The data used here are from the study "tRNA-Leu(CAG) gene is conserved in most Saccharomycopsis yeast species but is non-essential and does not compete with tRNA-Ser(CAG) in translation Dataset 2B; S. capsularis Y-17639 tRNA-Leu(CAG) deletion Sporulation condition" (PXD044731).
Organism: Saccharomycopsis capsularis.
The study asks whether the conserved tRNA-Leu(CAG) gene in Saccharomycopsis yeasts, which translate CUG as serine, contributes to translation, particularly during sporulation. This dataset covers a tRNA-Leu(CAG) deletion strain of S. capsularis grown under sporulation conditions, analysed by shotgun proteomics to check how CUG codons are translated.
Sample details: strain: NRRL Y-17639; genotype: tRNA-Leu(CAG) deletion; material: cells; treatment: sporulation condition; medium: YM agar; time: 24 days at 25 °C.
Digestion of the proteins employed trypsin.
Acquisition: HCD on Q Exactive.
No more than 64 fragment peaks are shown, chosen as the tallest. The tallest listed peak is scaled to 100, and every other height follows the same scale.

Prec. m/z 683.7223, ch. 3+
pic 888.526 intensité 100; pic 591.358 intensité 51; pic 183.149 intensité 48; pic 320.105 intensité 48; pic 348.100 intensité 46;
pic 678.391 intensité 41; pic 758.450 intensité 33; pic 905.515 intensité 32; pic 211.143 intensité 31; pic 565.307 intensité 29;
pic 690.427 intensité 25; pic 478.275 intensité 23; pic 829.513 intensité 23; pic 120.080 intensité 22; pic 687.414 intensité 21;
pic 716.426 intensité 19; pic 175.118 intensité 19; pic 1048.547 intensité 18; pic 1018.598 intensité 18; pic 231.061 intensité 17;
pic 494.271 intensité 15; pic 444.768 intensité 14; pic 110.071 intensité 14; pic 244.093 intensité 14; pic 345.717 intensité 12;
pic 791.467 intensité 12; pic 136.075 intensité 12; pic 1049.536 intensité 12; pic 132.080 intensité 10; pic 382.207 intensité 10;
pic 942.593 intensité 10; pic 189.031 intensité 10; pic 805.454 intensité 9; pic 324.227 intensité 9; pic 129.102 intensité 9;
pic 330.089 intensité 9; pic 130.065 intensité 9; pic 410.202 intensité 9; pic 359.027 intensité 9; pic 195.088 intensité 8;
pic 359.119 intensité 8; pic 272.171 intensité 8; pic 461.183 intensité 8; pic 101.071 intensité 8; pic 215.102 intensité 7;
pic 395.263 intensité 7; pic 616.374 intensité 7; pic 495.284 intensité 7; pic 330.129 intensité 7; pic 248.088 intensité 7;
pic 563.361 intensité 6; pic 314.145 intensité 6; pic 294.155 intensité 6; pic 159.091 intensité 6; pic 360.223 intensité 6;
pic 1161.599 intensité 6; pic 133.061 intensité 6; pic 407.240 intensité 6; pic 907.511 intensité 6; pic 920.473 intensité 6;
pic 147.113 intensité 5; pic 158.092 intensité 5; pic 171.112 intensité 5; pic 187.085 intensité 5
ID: HGVLALVDDQLPIIAFATR (secure)
Modifications: none; Elemental formula: C94H153N25O26; Calculated monoisotopic mass: 2048.1419 Da; Explained intensity: 58%; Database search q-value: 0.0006; Protein: glutamine--fructose-6-phosphate transaminase (isomerizing) (DASC09_026500, A0AAV5QLC1); Protein positions: 594-612; Residues whose order the peaks leave open: H1-G2, F16-T18
Peak annotations: {"immonium Q": 101.071, "immonium H": 110.071, "immonium F": 120.080, "y1-NH3+": 158.092, "y1+": 175.118, "internal-LP-CO": 183.149, "b2+": 195.088, "internal-LP": 211.143, "internal-VD": 215.102, "internal-DD": 231.061, "internal-DQ": 244.093, "b3+": 294.155, "internal-LPI": 324.227, "internal-VDD": 330.129, "b7++": 345.717, "internal-DDQ": 359.119, "internal-PIIA": 395.263, "b4+": 407.240, "y8++": 444.768, "b5+": 478.275, "y4+": 494.271, "a6+": 563.361, "y5+": 565.307, "b6+": 591.358, "y6+": 678.391, "b7+": 690.427, "y7+": 791.467, "b8+": 805.454, "y8+": 888.526, "b9+": 920.473, "b10+": 1048.547}